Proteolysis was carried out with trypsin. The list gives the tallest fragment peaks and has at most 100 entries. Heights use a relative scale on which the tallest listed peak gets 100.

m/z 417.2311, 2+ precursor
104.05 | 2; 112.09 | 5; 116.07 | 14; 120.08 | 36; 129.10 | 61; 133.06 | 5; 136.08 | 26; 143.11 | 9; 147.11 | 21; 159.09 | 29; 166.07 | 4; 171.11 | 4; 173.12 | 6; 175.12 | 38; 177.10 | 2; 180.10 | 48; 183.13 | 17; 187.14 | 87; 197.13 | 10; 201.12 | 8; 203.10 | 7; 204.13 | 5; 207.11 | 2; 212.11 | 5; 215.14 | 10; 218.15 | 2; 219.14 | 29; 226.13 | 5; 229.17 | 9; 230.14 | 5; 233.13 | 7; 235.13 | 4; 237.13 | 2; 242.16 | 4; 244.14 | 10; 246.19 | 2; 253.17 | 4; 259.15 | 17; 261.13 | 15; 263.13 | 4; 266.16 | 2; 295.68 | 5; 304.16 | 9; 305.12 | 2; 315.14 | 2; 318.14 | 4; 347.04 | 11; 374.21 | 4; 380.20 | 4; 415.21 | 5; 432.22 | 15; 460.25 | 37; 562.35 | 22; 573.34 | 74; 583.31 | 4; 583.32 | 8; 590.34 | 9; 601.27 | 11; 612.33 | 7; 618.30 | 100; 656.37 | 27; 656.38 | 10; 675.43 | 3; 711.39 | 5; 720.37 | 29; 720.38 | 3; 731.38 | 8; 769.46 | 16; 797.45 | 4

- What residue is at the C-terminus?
  R = arginine.

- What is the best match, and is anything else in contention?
  IM[+15.9949]IGVER [firm, 98%]

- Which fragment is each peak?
  573.34 is y5, 175.12 is y1, 460.25 is y4, 720.37 is y6, 656.37 is y6-CH4SO, 261.13 is b2, 197.13 is b2-CH4SO, 304.16 is y2, 233.13 is a2, 374.21 is b3, 104.05 is immonium M

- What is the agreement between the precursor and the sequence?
  Calculation gives m/z 417.2311, hence an error of 0.0 ppm.

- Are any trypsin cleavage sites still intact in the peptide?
  Missed sites: 0.

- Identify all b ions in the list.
  b2 and b3.

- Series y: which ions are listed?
  y1, y2, y4, y5 and y6.